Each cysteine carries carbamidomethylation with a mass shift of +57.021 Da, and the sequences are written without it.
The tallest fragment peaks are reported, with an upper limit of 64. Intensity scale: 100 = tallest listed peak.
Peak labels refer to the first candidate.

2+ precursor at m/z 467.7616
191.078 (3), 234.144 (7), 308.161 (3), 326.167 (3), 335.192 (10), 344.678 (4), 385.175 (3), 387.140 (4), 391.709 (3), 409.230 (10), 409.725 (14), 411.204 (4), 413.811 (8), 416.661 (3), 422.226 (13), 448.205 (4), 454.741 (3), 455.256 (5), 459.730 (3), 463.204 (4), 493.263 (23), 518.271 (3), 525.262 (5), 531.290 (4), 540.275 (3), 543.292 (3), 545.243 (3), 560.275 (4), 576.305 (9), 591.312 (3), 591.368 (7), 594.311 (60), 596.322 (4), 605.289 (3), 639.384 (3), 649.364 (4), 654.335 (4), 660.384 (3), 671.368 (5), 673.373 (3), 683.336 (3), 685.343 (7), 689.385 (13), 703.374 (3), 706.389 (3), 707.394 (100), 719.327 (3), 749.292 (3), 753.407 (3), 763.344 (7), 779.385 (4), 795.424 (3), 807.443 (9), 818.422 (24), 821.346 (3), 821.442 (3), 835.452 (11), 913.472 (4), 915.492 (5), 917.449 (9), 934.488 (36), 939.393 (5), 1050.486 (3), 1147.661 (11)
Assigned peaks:
234.144 y2 +SK
335.192 y3 +T
422.226 y4 +S
493.263 y5 +A
594.311 y6 +T
707.394 y7 +I
835.452 y8 +Q
576.305 y6-H2O
689.385 y7-H2O
818.422 y8-NH3
409.230 y8-H2O^2
Proposed sequence: VQITASTSK
Probability: 99%
Mods: none | Molecular formula: C39H71N11O15 | Monoisotopic mass: 933.5131 Da | Precursor mass error: -4.8 ppm | Matched intensity: 52% | Observed mass: 933.509 Da | Order taken from the database: S8-K9

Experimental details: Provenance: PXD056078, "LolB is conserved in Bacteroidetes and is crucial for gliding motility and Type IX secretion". The sample material stems from Flavobacterium johnsoniae. The digesting enzyme was trypsin. Mass spectrometer: timsTOF Pro.